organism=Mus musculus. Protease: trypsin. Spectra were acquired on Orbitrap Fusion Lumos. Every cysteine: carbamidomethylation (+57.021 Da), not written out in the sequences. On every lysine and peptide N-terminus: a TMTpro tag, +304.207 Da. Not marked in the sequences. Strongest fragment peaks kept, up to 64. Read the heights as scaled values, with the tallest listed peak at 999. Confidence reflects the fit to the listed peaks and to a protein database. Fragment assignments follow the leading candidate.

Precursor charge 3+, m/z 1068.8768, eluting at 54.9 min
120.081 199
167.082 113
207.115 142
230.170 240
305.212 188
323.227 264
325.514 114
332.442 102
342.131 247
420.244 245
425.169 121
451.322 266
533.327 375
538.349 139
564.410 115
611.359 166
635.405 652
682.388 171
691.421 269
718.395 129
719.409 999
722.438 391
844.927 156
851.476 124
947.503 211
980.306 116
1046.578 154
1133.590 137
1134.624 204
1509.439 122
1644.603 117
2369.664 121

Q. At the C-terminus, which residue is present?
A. K, lysine.

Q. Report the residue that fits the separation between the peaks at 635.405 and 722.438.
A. With a residue mass of 87.032, serine (S) matches the gap of 87.033.

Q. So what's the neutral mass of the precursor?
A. A neutral mass of 3203.609 Da follows from (m/z − 1.00728) × 3.

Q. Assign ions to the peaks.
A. 451.322 [y1+ +K] | 538.349 [y2+ +S] | 635.405 [y3+ +P] | 722.438 [y4+ +S] | 851.476 [y5+ +E] | 420.244 [b1+ +D] | 533.327 [b2+ +L] | 719.409 [b3+ +W] | 947.503 [b5+ +PM] | 1046.578 [b6+ +V] | 1133.590 [b7+ +S] | 691.421 [a3+] | 342.131 [internal PED] | 120.081 [Imm-F]

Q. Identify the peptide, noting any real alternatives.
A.
1. DLWPMVSPEDTQSLSFSEESPSK: confident

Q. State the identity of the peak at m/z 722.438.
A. The peak at m/z 722.438 belongs to y4+, i.e. the last 4 residues (SPSK), charge 1+.

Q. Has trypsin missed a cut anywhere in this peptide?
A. The peptide contains none.

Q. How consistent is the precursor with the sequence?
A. Referenced to the computed m/z of 1068.8683, the error is +8.0 ppm.